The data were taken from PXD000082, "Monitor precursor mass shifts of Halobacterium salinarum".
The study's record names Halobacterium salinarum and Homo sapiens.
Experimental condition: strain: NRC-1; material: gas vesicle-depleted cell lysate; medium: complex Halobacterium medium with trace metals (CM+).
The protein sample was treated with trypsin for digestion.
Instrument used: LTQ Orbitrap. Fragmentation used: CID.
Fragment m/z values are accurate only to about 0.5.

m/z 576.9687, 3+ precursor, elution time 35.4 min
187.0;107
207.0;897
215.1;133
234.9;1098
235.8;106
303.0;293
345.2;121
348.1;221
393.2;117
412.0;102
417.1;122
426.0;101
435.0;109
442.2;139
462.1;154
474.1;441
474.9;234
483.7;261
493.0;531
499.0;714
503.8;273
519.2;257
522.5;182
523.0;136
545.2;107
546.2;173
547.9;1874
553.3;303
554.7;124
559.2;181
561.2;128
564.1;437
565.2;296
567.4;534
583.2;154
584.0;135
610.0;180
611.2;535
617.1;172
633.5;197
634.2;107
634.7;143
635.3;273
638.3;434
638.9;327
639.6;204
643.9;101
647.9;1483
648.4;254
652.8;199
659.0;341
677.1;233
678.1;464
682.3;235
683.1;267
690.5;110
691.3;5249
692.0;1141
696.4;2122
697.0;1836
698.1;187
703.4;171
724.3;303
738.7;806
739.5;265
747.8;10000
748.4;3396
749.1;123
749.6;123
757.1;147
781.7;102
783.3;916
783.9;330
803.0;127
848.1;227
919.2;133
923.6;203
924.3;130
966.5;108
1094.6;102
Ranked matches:
1) YALSEAGAEIIHEGLR - 99%
Modified residues: none | Molecular formula: C76H121N21O25 | Calculated monoisotopic mass: 1727.8842 Da | Precursor mass error: +0.0 ppm | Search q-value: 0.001 | Measured neutral mass: 1727.884 Da
Annotation: a2 at 207.0, b2 at 234.9, b3 at 348.1, y4 at 474.1, y8²⁺ at 483.7, y9²⁺ at 519.2, y10²⁺ at 547.9, b5 at 564.1, y5 at 611.2, b6 at 635.3, y12²⁺ at 647.9, y13-H2O²⁺ at 682.3, y13²⁺ at 691.3, y6 at 724.3, y14-H2O²⁺ at 738.7, y14²⁺ at 747.8, y15²⁺ at 783.3